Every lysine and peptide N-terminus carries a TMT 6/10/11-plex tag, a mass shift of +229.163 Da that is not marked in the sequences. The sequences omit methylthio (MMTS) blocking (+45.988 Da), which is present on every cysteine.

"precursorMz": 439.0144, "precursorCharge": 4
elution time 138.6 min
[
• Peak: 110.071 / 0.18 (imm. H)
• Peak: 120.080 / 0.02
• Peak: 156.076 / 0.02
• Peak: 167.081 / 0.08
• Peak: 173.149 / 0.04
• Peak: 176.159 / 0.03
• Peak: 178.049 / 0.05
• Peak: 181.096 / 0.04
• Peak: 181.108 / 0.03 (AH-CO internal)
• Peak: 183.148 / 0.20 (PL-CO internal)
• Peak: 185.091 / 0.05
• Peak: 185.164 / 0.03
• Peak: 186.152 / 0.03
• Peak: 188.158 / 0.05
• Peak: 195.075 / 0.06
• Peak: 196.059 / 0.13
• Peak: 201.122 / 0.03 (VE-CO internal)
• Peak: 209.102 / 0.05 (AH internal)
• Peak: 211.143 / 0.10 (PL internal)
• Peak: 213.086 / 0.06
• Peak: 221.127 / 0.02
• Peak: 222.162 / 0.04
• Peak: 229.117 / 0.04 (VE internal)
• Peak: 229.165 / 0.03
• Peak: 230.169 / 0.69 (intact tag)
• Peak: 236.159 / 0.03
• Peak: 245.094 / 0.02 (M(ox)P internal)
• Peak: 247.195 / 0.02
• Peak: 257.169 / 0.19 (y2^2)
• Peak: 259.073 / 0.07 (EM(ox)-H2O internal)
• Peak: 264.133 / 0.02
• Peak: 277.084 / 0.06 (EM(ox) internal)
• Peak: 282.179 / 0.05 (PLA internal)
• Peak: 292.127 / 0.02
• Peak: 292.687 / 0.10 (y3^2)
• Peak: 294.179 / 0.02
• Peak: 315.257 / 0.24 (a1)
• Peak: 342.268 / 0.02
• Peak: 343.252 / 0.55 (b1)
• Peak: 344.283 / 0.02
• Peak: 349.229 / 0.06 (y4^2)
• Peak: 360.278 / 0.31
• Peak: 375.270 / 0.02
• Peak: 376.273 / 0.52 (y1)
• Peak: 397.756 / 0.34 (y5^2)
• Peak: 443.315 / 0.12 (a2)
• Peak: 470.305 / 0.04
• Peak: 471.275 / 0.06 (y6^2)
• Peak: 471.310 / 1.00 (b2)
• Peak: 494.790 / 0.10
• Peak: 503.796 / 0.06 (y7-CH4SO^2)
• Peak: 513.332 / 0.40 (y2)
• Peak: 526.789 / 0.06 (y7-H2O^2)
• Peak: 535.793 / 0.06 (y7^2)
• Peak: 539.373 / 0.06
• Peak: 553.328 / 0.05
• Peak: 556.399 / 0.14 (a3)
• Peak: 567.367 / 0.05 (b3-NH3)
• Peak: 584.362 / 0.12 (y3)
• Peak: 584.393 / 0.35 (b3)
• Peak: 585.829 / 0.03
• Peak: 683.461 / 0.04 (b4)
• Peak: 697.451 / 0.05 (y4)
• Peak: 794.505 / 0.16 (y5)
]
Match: LQLVEM(ox)PLAHK
Certainty: 99%
Modifications: oxidation on M6
Molecular formula: C74[13C]8H139N17[15N]2O20S
Monoisotopic mass: 1752.0374 Da
Error: -5.0 ppm
Intensity explained: 80%
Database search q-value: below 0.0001
Protein match: Serpin H1 (Serpinh1, P29457)
Protein positions: 252-262
Observed mass: 1752.028 Da
Residues the ladder does not order: none

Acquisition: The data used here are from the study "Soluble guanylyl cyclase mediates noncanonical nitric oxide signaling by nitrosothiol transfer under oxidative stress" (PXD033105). Species listed for the study: Mus musculus and Rattus norvegicus. Protein cleavage by trypsin. MS/MS acquired on Q Exactive HF.